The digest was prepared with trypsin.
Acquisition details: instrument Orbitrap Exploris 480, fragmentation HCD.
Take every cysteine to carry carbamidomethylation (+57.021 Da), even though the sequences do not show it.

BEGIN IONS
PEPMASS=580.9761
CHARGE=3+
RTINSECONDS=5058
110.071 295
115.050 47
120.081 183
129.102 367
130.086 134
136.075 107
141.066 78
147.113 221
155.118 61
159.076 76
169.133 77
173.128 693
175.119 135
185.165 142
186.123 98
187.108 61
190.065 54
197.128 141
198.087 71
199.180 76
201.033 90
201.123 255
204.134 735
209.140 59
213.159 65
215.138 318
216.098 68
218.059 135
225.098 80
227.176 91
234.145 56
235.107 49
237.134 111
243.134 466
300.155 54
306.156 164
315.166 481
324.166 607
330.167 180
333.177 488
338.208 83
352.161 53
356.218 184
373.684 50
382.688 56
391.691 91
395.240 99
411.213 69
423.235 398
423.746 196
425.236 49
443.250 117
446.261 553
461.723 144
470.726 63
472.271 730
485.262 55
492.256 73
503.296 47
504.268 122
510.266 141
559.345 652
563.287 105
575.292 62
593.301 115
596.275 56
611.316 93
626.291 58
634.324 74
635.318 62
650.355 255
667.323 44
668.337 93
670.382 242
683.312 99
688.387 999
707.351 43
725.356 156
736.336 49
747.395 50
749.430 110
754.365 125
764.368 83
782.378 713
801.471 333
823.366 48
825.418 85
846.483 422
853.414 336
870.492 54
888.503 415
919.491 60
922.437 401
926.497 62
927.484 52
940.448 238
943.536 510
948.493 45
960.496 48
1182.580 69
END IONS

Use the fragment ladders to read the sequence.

Precursor at m/z 580.9761 and 3+, hence neutral mass 1739.906 Da.

y ions in order from the C-terminus, measured from water plus a proton (19.018):
y1 147.113: +128.095 = K
y2 204.134: +57.021 = G
y3 333.177: +129.043 = E
y4 446.261: +113.084 = L/I
y5 559.345: +113.084 = L/I
y6 688.387: +129.042 = E
y7 801.471: +113.084 = L/I
y8 888.503: +87.032 = S
Step from the final y ion to the whole peptide (MH+): 852.41 = unidentified residues

b ladder, read from the N-terminal end, beginning with a proton (1.007):
b2 187.108: +186.101 = possibly S + V
b3 324.166: +137.058 = H
b4 423.235: +99.069 = V
b5 510.266: +87.031 = S
b6 611.316: +101.050 = T
b7 668.337: +57.021 = G
b8 725.356: +57.019 = G
b9 782.378: +57.022 = G
b10 853.414: +71.036 = A
b11 940.448: +87.034 = S
b13 1182.580: +242.132 = possibly E + L/I, or K + N

Putting the steps together: <186.101>HVSTGGGASLELLEGK. This is not a full sequence. Leu and Ile weigh the same, so both are written L.

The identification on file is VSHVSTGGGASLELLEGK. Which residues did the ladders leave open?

The gap of 186.101 is VS, calculated 186.100.
The peptide's calculated mass is 1739.905 Da.

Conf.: secure
Ion assignments: 688.387: y6; 204.134: y2; 782.378: b9; 173.128: int. SL-CO; 559.345: y5; 324.166: b3; 446.261: y4; 333.177: y3; 315.166: y3-H2O; 243.134: int. LE; 888.503: y8; 922.437: b11-H2O; 423.235: b4; 129.102: y1-H2O; 853.414: b10; 801.471: y7; 215.138: int. LE-CO; 110.071: imm H; 201.123: int. SL; 670.382: y6-H2O; 940.448: b11; 147.113: y1; 356.218: int. LEL; 330.167: int. SLE; 725.356: b8; 461.723: b11-H2O^2; 510.266: b5; 130.086: y1-NH3; 443.250: int. SLEL; 593.301: b6-H2O; 237.134: int. HV; 395.240: a4; 186.123: y2-H2O; 668.337: b7; 611.316: b6; 227.176: int. LL; 391.691: b9^2; 825.418: a10; 338.208: int. LEL-H2O; 764.368: b9-H2O; 225.098: int. SH; 141.066: int. TG-H2O; 159.076: int. TG; 199.180: int. LL-CO; 492.256: b5-H2O; 198.087: int. TGG-H2O; 1182.580: b13; 216.098: int. TGG; 470.726: b11^2; 187.108: b2; 209.140: int. HV-CO; 382.688: b9-H2O^2; 485.262: int. ELLE; 300.155: int. LEG; 870.492: y8-H2O; 115.050: int. GG; 707.351: b8-H2O
Looks chimeric with: GCPPVFNTLR [z=2] - 175.119: y1; 218.059: b2; 503.296: y4; 749.430: y6; 846.483: y7; 943.536: y8